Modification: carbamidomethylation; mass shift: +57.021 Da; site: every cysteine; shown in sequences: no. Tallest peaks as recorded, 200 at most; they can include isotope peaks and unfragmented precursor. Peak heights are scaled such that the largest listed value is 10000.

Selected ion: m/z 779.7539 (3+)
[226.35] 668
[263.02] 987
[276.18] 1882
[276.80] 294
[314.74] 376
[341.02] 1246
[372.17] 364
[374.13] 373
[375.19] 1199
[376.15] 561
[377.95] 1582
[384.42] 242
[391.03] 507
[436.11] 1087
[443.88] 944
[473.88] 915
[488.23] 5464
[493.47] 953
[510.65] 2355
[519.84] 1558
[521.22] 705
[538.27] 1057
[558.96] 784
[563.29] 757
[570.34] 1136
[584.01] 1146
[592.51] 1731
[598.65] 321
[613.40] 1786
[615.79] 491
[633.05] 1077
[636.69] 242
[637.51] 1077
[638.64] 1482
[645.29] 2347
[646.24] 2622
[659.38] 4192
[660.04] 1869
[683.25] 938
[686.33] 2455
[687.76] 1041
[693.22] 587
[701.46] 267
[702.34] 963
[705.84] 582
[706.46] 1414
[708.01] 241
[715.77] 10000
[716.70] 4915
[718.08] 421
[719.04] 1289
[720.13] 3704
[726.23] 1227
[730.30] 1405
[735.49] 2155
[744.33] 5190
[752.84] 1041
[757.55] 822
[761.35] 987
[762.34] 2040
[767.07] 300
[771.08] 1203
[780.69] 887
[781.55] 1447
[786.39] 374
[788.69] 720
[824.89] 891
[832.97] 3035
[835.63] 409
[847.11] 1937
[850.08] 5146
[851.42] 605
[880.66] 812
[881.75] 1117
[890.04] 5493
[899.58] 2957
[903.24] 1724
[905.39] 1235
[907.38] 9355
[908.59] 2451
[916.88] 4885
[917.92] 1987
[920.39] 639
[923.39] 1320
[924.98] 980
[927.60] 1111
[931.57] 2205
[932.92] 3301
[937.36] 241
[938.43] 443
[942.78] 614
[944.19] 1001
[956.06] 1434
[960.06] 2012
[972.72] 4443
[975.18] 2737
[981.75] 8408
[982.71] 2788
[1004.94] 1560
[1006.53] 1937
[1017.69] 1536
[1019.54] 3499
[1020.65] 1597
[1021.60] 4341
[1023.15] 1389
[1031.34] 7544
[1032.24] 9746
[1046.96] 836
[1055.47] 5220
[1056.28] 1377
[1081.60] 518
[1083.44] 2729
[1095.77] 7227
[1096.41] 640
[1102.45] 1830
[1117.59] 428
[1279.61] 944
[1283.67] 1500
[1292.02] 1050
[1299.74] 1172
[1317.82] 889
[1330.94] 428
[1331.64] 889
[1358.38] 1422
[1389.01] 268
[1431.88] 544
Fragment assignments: 276.18 [y2] | 375.19 [y3] | 488.23 [y4] | 646.24 [y6] | 907.38 [y9] | 510.65 [y10(2+)] | 720.13 [y14(2+)] | 1004.94 [y20(2+)] | 1055.47 [b11] | 659.38 [b13(2+)] | 715.77 [b14(2+)] | 744.33 [b15(2+)] | 890.04 [b18(2+)] | 981.75 [b20(2+)] | 1031.34 [b21(2+)] | 1095.77 [b22(2+)] | 938.43 [b10-H2O] | 1056.28 [b11 M+1]
Call: TLDAAAKEVGVDFIGGFSALVEK
Assignment confidence: 0.99
Mods: none | Formula: C106H169N25O34 | Mass error: +5.8 ppm | Share of listed intensity explained: 35% | Backbone bonds with an ion: 12 of 22 | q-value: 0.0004 | Protein's organism: Trichococcus patagoniensis

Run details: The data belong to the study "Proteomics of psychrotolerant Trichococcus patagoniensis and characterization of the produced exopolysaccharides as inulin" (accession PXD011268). The origin of the sample is Trichococcus patagoniensis. Conditions of this sample: strain: DSM 18806T; material: cells; treatment: growth at 30 °C; extract: French press lysate, in-gel tryptic digest; fraction: gel slice c. Proteolysis was carried out with trypsin. Instrument and fragmentation method: LTQ Orbitrap, CID. MS2 resolution: low (0.5 m/z tolerance).